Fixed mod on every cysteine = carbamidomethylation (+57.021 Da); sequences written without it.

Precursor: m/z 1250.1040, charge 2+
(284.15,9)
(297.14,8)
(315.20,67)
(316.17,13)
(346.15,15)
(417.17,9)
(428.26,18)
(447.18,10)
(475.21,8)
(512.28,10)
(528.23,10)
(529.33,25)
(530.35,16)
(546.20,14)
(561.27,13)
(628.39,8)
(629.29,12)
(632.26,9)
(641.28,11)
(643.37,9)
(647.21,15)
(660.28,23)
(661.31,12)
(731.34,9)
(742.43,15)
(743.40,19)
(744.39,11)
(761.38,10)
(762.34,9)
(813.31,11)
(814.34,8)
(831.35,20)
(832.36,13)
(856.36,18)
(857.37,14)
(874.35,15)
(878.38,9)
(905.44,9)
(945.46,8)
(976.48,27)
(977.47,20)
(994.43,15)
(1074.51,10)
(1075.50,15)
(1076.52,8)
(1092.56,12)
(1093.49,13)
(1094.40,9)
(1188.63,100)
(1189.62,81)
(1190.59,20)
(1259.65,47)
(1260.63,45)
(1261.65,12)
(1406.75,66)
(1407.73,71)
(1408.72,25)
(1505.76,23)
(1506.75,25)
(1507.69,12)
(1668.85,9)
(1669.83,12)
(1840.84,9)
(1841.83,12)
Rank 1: ALTEDEGDYVFAPDAYNVTLPAK 99%
Chemical formula: C113H167N25O39
Calculated mass: 2498.1853 Da
Precursor mass error: +3.3 ppm
Explained intensity: 65%
Source protein: Myosin-binding protein C, slow-type (MYBPC1, Q00872)
Species: Homo sapiens
Precursor neutral mass: 2498.193 Da
Termini: one end was not made by the enzyme
Fragment assignments: 297.14 y(3)-18, 315.20 y(3), 428.26 y(4), 512.28 b(5)-18 or y(5)-17, 529.33 y(5), 628.39 y(6), 641.28 b(6)-18, 742.43 y(7), 813.31 b(8)-18, 831.35 b(8), 832.36 b(8)+i, 905.44 y(8), 976.48 y(9) or b(9)-18, 994.43 b(9), 1074.51 y(10)-17, 1075.50 b(10)-18, 1076.52 b(10)-18+i, 1093.49 b(10), 1094.40 b(10)+i, 1188.63 y(11), 1189.62 y(11)+i, 1259.65 y(12), 1260.63 y(12)+i, 1406.75 y(13), 1407.73 y(13)+i, 1505.76 y(14), 1506.75 y(14)+i, 1668.85 y(15), 1840.84 y(17), 1841.83 y(17)+i

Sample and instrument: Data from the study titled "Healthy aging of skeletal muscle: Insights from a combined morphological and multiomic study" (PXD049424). Species of origin: Homo sapiens. The sample: material: skeletal muscle biopsy; clinical group: healthy (no neuromuscular disorder); extract: whole tissue protein lysate, tryptic digest. Protease used: trypsin. MS/MS on Orbitrap Fusion Lumos, fragmentation by HCD. Fragment m/z values are accurate only to about 0.5.